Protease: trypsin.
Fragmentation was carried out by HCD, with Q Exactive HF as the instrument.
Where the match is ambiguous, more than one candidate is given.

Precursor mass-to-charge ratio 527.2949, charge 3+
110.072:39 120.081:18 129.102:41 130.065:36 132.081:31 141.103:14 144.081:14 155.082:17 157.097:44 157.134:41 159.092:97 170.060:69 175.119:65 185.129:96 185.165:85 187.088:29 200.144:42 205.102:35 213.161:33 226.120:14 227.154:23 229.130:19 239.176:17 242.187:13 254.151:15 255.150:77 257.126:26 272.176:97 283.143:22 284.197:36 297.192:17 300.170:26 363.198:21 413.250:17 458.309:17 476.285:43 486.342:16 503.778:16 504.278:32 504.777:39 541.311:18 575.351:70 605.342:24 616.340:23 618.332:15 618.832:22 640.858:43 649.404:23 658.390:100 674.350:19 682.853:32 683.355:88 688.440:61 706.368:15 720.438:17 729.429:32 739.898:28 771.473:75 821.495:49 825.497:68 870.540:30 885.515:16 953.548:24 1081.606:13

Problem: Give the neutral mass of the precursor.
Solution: M = (m/z − 1.00728) × 3 = 1578.863 Da.

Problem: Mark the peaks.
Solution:
y1 +R 175.119
y3 +TS 363.198
y4 +L 476.285
y5 +V 575.351
y6 +L 688.440
y7 +H 825.497
y7++ 413.250
y8 +Q 953.548
y10 +GA 1081.606
y10++ 541.311
y12++ +GA 605.342
y13++ +A 640.858
b2 +WL 300.170
y9-NH3++ 504.278
a2 272.176
internal GAQ 257.126
imm. H 110.072
imm. W 159.092
y9-NH3++ M+1 504.777

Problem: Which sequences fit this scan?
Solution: WLAGAGAQHLVLTSR
P(correct): 0.99